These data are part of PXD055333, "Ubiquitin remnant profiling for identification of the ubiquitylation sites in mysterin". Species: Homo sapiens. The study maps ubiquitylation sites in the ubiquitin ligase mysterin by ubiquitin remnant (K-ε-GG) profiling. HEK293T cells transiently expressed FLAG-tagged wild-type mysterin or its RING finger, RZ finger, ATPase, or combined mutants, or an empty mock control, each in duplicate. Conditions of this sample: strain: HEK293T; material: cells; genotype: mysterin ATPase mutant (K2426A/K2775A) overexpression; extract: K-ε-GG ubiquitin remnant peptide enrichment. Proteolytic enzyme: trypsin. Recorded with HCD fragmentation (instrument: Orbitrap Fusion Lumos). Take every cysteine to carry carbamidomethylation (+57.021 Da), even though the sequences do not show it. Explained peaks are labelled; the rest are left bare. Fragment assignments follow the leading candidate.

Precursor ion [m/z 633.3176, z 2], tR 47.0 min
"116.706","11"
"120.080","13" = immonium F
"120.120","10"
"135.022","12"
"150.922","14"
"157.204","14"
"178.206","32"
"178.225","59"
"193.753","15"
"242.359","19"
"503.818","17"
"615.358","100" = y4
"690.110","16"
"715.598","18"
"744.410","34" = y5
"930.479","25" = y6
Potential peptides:
* FSTWEPTK(gg)R 90%
Calculated mass: 1264.6200 Da | Error: +0.5 ppm | Explained intensity: 42% | Backbone bonds with an ion: 3 of 8 | Observed mass: 1264.621 Da